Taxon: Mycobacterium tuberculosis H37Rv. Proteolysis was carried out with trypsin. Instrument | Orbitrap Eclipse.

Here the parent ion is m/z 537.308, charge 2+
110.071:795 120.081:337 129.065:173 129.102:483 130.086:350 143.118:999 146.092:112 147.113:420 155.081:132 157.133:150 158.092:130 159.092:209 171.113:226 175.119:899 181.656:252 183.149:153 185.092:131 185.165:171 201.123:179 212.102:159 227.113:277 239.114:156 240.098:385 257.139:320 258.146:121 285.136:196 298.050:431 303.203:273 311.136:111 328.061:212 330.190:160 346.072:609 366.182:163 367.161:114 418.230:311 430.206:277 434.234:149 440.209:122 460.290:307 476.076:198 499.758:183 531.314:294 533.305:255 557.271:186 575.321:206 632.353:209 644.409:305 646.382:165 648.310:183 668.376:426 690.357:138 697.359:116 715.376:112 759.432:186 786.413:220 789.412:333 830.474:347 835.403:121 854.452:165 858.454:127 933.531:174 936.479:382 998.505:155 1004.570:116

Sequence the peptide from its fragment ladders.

With a charge of 2+, the precursor at m/z 537.308 amounts to 1072.601 Da as a neutral molecule.

In the y series, reading runs from the C-terminus and begins at water plus a proton (19.018):
y1 175.119: +156.101 = R
y ion 460.290: +285.171 = a gap that this step does not resolve
y ion 644.409: +184.119 = a gap that may be A + L/I (this step gives no order)
y ion 759.432: +115.023 = D
y ion 830.474: +71.042 = A
What is left from the last y ion to MH+: 243.13 = a gap that may be D + K, or R + S (this step gives no order)

b series, N-terminal end first, starting from the mass of a proton (1.007):
b ion 430.206: +429.199 = a gap that this step does not resolve
b ion 715.376: +285.170 = a gap that this step does not resolve
b ion 786.413: +71.037 = A
From the last b ion up to MH+ less water: 269.19 = a gap that may be L/I + R (this step gives no order)

Between the cleavages of b 715.376 and y 460.290, by the precursor mass: 101.05 = T
Between the cleavages of b 786.413 and y 175.119, by the precursor mass: 113.08 = L/I

These steps get as far as [gap 243.13]AD[gap 184.119]TALR, leaving the gaps open. L = Leu or Ile.

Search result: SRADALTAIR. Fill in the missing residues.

Gap 243.13 -> SR (243.133)
Gap 184.119 -> AL (184.121)
Its calculated mass is 1072.599 Da, and the precursor gives 1072.601.

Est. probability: 0.99
Fragment assignments: 175.119 = y1; 460.290 = y4; 644.409 = y6; 759.432 = y7; 830.474 = y8; 430.206 = b4; 715.376 = b7; 786.413 = b8; 158.092 = y1-NH3; 227.113 = b2-NH3; 697.359 = b7-H2O
Probable second peptide in the scan: AVQQADGSWHIDGVK (3+), giving 147.113 = y1; 171.113 = b2; 303.203 = y3; 418.230 = y4; 531.314 = y5; 668.376 = y6; 854.452 = y7; 998.505 = y9